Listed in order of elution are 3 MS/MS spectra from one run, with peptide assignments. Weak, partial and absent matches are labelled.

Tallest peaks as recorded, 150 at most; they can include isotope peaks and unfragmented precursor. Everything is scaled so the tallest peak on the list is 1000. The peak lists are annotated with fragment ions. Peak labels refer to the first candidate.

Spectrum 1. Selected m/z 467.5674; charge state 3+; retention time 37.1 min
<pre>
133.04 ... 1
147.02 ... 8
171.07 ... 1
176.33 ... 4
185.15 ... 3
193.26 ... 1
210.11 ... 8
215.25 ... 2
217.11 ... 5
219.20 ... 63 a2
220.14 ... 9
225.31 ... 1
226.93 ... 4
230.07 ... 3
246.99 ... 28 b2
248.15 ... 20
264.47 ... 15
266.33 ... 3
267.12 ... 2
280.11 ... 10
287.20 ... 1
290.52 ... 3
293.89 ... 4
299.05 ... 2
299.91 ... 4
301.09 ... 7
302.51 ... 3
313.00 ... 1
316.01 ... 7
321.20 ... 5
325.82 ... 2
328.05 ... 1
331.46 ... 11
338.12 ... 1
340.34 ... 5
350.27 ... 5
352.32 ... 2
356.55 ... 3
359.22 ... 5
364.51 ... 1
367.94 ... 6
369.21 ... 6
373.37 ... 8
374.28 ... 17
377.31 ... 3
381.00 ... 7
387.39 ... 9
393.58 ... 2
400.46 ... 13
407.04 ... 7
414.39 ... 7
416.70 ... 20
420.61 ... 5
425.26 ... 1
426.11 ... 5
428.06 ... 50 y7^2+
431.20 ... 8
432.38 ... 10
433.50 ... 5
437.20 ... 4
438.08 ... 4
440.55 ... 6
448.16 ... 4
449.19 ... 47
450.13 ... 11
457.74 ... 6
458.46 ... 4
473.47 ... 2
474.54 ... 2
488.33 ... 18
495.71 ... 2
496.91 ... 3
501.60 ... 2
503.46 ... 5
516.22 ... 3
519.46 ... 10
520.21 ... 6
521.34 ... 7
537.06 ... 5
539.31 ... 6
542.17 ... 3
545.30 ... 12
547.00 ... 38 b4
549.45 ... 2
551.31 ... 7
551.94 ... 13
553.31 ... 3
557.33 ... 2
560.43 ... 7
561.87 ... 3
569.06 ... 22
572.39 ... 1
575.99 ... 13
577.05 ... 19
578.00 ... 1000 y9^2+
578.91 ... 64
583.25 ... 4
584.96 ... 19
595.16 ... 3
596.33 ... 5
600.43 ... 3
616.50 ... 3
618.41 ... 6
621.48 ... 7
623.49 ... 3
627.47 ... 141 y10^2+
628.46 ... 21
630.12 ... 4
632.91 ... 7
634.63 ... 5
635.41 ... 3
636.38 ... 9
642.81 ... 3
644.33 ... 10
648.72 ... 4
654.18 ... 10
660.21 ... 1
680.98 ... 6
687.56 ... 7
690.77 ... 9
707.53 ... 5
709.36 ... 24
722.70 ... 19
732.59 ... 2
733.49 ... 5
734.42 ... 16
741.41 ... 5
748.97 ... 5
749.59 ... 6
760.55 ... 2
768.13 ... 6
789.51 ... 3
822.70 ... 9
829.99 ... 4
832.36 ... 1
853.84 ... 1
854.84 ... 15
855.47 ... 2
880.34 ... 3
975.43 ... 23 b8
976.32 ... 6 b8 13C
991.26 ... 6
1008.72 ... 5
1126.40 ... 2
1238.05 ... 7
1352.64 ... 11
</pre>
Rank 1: FVYHLSDLC[Trioxidation]KK
Confidence: 0.85
Close rivals: none found
PTMs: trioxidation on C9
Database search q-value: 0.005
Taxon: Homo sapiens

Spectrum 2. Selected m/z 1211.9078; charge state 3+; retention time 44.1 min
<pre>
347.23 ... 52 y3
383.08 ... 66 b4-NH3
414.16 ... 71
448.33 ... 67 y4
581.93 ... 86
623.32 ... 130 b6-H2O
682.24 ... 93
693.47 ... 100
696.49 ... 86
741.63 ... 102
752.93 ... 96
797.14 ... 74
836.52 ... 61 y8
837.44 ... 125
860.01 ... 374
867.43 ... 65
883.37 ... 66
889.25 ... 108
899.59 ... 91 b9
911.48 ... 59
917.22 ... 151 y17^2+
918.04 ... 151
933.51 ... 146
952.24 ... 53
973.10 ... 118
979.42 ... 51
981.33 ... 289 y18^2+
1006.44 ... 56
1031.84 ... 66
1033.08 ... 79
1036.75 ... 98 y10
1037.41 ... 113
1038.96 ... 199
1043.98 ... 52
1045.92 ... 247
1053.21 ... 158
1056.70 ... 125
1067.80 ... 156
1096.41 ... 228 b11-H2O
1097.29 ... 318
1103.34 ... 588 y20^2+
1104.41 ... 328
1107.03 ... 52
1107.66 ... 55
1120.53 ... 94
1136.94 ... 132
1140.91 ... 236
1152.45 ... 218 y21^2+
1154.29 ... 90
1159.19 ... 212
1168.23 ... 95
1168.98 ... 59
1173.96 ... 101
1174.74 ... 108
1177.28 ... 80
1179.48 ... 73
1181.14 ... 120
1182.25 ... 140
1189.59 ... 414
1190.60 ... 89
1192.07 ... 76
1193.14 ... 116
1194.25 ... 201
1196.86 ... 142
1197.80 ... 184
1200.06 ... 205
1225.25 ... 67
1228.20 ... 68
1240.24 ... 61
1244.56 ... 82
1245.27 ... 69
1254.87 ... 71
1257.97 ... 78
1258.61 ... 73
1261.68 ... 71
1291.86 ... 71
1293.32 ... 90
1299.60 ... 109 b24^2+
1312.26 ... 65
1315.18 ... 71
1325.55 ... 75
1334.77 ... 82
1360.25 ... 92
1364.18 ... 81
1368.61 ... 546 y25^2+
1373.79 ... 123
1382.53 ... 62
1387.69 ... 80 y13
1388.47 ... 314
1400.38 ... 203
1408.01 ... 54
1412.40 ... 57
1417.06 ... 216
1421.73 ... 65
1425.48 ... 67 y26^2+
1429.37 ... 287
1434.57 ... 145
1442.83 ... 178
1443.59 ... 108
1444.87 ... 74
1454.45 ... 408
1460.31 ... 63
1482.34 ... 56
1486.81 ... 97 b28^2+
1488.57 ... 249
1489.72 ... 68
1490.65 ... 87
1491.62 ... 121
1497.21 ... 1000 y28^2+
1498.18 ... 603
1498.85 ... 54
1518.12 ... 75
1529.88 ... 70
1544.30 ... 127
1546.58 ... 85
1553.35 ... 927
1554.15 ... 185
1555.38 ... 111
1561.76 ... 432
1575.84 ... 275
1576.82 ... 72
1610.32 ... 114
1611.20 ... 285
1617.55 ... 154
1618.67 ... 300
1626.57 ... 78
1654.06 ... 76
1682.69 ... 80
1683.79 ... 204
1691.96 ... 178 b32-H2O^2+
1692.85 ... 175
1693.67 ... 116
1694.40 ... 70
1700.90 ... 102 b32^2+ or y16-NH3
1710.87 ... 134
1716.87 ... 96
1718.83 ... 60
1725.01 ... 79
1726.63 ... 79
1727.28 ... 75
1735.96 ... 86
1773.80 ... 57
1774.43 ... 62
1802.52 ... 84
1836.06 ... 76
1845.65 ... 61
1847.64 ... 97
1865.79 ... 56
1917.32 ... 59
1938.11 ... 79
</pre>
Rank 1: VDNALQSGNSQESVTE[Methyl]QDSKDSTYSLSSTLTLSK
Confidence: 0.25
Close rivals: VDNALQSGNSQE[Methyl]SVTEQDSKDSTYSLSSTLTLSK (confidence 0.05)

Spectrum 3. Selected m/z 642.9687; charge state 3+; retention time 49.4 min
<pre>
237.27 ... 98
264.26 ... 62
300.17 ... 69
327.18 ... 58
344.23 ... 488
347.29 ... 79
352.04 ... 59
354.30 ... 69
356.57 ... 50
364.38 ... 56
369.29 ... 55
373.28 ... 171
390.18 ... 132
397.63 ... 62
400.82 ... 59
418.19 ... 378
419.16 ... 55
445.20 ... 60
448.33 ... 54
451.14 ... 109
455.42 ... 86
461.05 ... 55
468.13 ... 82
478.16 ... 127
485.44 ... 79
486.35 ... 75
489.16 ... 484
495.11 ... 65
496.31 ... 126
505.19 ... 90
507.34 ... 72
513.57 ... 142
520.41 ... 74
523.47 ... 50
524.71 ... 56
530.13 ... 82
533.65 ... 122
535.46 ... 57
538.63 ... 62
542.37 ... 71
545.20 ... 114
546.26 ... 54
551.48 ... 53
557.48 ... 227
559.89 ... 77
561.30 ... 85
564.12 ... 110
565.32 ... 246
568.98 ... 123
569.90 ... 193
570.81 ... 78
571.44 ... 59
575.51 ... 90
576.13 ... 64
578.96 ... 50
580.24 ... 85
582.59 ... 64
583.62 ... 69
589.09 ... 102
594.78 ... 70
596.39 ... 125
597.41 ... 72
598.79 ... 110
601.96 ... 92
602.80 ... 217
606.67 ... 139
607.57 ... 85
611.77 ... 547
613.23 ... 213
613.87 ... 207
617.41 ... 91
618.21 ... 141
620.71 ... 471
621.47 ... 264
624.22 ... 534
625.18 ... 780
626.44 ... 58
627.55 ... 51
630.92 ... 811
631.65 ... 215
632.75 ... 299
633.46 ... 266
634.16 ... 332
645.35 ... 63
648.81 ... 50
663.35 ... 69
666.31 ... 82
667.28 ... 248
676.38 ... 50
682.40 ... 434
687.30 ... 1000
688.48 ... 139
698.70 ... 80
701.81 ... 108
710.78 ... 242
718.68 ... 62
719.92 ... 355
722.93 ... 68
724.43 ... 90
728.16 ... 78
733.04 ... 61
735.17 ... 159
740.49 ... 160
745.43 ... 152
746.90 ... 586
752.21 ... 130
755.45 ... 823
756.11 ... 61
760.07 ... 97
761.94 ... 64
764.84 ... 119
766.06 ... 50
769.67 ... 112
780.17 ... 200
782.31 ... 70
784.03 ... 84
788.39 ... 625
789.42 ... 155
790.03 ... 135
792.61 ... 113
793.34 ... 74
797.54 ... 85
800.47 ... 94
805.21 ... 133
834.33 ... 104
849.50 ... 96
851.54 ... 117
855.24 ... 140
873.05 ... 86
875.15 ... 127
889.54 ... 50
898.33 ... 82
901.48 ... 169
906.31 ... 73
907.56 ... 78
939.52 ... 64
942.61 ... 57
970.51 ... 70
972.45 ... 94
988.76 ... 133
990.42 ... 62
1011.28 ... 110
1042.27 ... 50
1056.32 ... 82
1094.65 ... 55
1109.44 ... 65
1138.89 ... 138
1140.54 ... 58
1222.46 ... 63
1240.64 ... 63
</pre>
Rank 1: not identified

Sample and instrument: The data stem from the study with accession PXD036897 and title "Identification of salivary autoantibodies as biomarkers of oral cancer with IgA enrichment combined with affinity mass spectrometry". The sample was sourced from Homo sapiens. Protein digestion was performed with trypsin. Spectra were recorded on LTQ Orbitrap XL using CID fragmentation. Expect fragment mass errors of up to 0.5 m/z.